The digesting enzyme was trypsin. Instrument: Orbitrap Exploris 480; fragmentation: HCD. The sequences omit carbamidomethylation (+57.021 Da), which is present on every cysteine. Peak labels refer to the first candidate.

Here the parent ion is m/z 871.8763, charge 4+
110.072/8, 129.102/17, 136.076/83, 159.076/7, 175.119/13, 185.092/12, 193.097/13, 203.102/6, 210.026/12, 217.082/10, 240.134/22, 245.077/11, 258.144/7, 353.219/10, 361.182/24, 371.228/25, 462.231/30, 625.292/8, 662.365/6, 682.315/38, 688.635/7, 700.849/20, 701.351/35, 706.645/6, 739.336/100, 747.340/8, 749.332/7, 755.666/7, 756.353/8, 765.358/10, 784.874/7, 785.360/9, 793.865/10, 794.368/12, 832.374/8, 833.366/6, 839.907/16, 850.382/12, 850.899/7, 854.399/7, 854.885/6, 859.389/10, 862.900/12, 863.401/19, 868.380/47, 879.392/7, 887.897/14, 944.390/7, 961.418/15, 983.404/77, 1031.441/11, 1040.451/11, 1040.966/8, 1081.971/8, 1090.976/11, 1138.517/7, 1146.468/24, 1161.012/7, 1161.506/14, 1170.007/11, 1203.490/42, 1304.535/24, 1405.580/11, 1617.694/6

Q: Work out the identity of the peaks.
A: imm(H) (110.072), imm(Y) (136.076), GT internal (159.076), y1 (175.119), TT-H2O internal (185.092), TT internal (203.102), DE-CO internal (217.082), b2-H2O (240.134), DE internal (245.077), b2 (258.144), b3-H2O (353.219), y3 (361.182), b3 (371.228), y4 (462.231), y5 (625.292), b6 (662.365), y6 (682.315), y7 (739.336), b14-H2O++ (756.353), b14++ (765.358), b15-NH3++ (785.360), b15++ (793.865), b15++ M+1 (794.368), b16++ (859.389), y8 (868.380), b17-NH3++ (879.392), b17++ (887.897), b18++ (961.418), y9 (983.404), b20-H2O++ (1031.441), b20++ (1040.451), b21-H2O++ (1081.971), b21++ (1090.976), y10 (1146.468), b23-H2O++ (1161.012), b23-NH3++ (1161.506), b23++ (1170.007), y11 (1203.490), y12 (1304.535), y13 (1405.580)

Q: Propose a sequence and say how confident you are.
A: EKLPGHHDQSGQSQGMGM(ox)GTTTGYDEGGYTGER
Confidence: 98%

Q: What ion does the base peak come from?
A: Peak at m/z 739.336, assigned y7: the last 7 residues (GGYTGER), charge 1+.

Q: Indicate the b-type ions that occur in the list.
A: b2, b3, b6, b14, b15, b16, b17, b18, b20, b21 and b23.